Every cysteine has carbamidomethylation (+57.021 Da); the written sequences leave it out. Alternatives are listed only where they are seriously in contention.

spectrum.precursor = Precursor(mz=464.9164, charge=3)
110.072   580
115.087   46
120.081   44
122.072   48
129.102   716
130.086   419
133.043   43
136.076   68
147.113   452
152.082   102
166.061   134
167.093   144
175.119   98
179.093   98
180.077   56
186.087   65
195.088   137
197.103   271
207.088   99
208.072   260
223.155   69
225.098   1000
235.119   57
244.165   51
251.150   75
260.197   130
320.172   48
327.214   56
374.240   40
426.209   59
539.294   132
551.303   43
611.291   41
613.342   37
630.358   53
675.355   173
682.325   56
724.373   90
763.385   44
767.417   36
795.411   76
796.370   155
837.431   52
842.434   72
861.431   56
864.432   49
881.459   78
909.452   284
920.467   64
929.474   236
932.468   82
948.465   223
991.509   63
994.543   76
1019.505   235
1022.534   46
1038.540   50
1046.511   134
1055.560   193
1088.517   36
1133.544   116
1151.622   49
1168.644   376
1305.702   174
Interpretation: SHLGRPDGQANLK
How sure: 99%
Bond coverage: 9 of 12 | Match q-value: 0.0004 | Measured neutral mass: 1391.727 Da | Specificity: one end was not made by the enzyme | Order taken from the database: G4-R5, P6-D7, G8-Q9
Fragment ions:
* 110.07 = Imm-H
* 129.10 = y1-H2O
* 130.09 = y1-NH3
* 147.11 = y1
* 186.09 = internal GQ
* 197.10 = a2
* 207.09 = b2-H2O
* 223.16 = internal HL-CO
* 225.10 = b2
* 251.15 = internal HL
* 260.20 = y2
* 320.17 = b3-H2O
* 327.21 = internal LGR
* 374.24 = y3
* 426.21 = internal GRPD
* 551.30 = b5
* 630.36 = y6
* 763.39 = b7
* 842.43 = y8
* 920.47 = a9
* 948.47 = b9
* 991.51 = a10
* 1019.51 = b10
* 1038.54 = y10-NH3
* 1055.56 = y10
* 1133.54 = b11
* 1151.62 = y11-NH3
* 1168.64 = y11
* 1305.70 = y12

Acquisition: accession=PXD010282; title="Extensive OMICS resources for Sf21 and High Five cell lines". The study's record names Spodoptera frugiperda and Trichoplusia ni. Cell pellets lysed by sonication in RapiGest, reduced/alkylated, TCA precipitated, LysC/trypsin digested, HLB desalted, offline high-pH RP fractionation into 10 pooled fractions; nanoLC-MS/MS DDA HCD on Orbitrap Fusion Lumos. Sample conditions: strain: Sf21; material: cells; extract: tryptic peptides, high pH reversed-phase prefractionated; method: MaxQuant Andromeda peak list, HCD FTMS. Enzyme: trypsin. These are deconvoluted peaks, so an ion of higher charge, the precursor included, can appear at its 1+ m/z.